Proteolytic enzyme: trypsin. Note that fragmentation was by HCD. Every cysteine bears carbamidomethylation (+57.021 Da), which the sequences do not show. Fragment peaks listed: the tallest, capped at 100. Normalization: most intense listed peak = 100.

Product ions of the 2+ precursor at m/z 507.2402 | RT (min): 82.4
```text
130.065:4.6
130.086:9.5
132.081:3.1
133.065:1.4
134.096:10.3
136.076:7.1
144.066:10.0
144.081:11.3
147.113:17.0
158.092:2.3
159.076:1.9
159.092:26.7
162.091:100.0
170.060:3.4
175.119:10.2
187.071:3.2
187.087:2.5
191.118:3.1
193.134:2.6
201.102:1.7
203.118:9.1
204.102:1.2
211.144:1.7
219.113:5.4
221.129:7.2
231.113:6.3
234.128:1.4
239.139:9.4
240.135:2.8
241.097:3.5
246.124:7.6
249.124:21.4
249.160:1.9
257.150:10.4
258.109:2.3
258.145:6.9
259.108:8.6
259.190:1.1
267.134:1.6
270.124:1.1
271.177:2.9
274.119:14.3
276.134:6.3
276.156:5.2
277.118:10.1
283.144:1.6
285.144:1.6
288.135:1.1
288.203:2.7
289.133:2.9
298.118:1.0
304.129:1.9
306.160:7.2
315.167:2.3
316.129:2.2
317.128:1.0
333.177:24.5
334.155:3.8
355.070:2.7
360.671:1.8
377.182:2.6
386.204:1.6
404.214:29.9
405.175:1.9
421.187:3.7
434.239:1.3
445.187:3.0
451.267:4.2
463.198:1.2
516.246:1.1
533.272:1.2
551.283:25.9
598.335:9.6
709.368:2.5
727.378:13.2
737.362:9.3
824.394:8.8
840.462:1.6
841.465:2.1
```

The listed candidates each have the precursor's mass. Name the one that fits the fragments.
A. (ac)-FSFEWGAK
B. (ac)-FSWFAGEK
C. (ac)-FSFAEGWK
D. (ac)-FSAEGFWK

B; (ac)-FSWFAGEK. Matched b and y ions: 4 for A, 9 for B, 4 for C and 4 for D.

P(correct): 99%
Peak annotations:
* 162.091 = a(1)
* 404.214 = y(4)
* 159.092 = imm(W)
* 551.283 = y(5)
* 333.177 = y(3)
* 249.124 = a(2)
* 147.113 = y(1)
* 274.119 = SW internal
* 277.118 = b(2)
* 130.086 = y(1)-NH3
* 737.362 = y(6)
* 824.394 = y(7)
* 259.108 = b(2)-H2O
* 246.124 = SW-CO internal
* 306.160 = WF-CO internal
* 258.145 = y(2)-H2O
* 276.134 = FAG internal
* 219.113 = FA internal
* 276.156 = y(2)
* 334.155 = WF internal
* 421.187 = SWF internal
* 187.071 = GE internal
* 191.118 = FA-CO internal
* 445.187 = b(3)-H2O
* 258.109 = AGE internal
* 315.167 = y(3)-H2O
* 405.175 = FAGE internal
* 159.076 = GE-CO internal
* 360.671 = y(6)-NH3^2
* 386.204 = y(4)-H2O
* 533.272 = y(5)-H2O
* 463.198 = b(3)